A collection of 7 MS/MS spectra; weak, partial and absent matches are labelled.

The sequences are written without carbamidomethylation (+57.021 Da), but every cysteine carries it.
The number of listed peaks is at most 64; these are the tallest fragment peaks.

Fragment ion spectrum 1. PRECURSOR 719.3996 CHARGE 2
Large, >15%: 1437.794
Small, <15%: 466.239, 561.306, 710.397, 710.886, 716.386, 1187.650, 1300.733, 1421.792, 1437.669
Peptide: HLQSLHK(+86.04)FVSR
Assignment confidence: less likely
Competing matches: none
Peak identities: 466.239 = b4, 561.306 = b5-H2O, 710.397 = precursor-H2O++, 710.886 = precursor-NH3++, 716.386 = b6, 1187.650 = y9, 1300.733 = y10, 1437.794 = precursor

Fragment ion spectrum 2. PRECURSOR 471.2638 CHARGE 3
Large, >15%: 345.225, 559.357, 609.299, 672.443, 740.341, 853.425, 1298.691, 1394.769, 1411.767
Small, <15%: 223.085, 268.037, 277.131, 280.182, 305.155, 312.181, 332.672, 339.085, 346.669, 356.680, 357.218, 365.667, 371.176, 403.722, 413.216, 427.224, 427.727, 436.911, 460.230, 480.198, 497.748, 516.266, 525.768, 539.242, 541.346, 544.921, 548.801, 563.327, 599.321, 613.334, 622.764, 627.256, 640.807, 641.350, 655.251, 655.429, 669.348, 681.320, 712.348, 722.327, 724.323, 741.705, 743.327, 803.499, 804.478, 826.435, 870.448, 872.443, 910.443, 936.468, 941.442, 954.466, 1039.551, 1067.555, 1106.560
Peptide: ITHQEMIK(+86.04)GIR
Assignment confidence: highly likely
Competing matches: none
Bond coverage: 6 of 10
Species: Mus musculus
Peak identities: 280.182 = y4++, 305.155 = b5++, 345.225 = y3, 525.768 = b8-NH3++, 541.346 = y4-H2O, 559.357 = y4, 599.321 = y9++, 609.299 = b5, 672.443 = y5, 712.348 = a6, 722.327 = b6-H2O, 740.341 = b6, 853.425 = b7, 1067.555 = b8, 1106.560 = b9-H2O, 1298.691 = y10, 1411.767 = precursor

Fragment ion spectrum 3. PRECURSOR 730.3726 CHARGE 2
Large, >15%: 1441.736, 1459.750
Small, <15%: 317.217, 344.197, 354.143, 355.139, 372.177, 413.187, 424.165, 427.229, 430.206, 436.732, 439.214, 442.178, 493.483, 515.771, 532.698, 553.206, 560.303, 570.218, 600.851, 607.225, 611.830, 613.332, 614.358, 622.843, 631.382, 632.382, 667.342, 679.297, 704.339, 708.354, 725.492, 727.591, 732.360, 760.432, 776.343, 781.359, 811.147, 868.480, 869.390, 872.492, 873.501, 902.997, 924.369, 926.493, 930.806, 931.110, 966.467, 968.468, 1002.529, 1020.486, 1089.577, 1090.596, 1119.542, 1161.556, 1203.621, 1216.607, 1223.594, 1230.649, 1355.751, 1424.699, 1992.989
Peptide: QQNSELEEK(+86.04)LR
Assignment confidence: about even
Competing matches: none
Peak identities: 354.143 = b3-NH3, 570.218 = b5-NH3, 614.358 = y4-NH3, 631.382 = y4, 760.432 = y5, 873.501 = y6, 1002.529 = y7, 1089.577 = y8, 1203.621 = y9

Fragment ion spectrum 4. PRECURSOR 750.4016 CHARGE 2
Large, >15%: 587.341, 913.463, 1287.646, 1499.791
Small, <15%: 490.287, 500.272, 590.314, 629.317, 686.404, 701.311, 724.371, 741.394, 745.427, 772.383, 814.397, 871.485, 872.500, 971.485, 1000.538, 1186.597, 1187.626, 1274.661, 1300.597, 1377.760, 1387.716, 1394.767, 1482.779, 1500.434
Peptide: IVTGEEQGVPK(+86.04)EK
Assignment confidence: highly likely
Competing matches: none
Bond coverage: 7 of 12
Species: Mus musculus
Peak identities: 490.287 = y3, 500.272 = b5, 587.341 = y4, 629.317 = b6, 686.404 = y5, 741.394 = precursor-H2O++, 814.397 = b8, 871.485 = y7, 913.463 = b9, 1000.538 = y8, 1186.597 = y10, 1287.646 = y11, 1499.791 = precursor

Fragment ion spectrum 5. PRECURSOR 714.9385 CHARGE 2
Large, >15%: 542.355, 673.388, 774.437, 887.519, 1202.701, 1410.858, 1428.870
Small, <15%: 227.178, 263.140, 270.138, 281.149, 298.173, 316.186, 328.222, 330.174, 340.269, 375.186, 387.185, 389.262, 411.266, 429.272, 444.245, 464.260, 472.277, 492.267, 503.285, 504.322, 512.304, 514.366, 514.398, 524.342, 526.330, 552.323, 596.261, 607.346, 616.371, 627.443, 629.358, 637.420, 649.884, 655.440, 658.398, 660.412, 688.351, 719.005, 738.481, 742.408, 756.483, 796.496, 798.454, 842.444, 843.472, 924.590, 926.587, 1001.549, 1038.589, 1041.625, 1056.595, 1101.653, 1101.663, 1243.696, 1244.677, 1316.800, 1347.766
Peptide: ILTK(+86.04)ITGLDLQK
Assignment confidence: highly likely
Competing matches: none
Bond coverage: 9 of 11
Species: Mus musculus
Peak identities: 227.178 = b2, 316.186 = int TK(+86.04), 328.222 = b3, 387.185 = int TGLD, 429.272 = int LTK(+86.04), 503.285 = y4, 512.304 = b9-H2O++, 524.342 = b4-H2O, 542.355 = b4, 616.371 = y5, 627.443 = a5, 637.420 = b5-H2O, 649.884 = y11-NH3++, 655.440 = b5, 658.398 = y11++, 673.388 = y6, 738.481 = b6-H2O, 756.483 = b6, 774.437 = y7, 796.496 = b7-NH3, 887.519 = y8, 926.587 = b8, 1041.625 = b9, 1101.653 = y9, 1202.701 = y10, 1428.870 = precursor

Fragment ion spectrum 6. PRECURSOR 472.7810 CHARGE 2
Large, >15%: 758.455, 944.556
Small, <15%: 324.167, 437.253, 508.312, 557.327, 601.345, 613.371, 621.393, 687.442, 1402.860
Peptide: SVHIFK(+86.04)K
Assignment confidence: highly likely
Competing matches: none
Bond coverage: 3 of 6
Species: Mus musculus
Peak identities: 324.167 = b3, 437.253 = b4, 508.312 = y3, 621.393 = y4, 758.455 = y5, 944.556 = precursor

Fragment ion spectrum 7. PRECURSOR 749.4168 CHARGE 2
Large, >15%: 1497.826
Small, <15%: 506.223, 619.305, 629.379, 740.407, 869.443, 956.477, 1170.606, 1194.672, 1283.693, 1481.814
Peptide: TILK(+86.04)SIHLSDER
Assignment confidence: highly likely
Competing matches: none
Bond coverage: 7 of 11
Species: Mus musculus
Peak identities: 506.223 = y4, 619.305 = y5, 629.379 = b5, 740.407 = precursor-H2O++, 869.443 = y7, 956.477 = y8, 1170.606 = y9, 1194.672 = b10, 1283.693 = y10, 1497.826 = precursor

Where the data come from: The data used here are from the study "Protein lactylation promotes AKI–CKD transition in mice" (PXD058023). organism=Mus musculus. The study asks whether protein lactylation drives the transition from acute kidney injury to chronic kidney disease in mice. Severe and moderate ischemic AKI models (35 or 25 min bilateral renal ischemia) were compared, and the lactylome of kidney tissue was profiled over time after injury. Enzymatic digestion was performed using trypsin. Run on timsTOF Pro. The peak lists were processed by MaxQuant, which moves fragments of known charge to their 1+ m/z.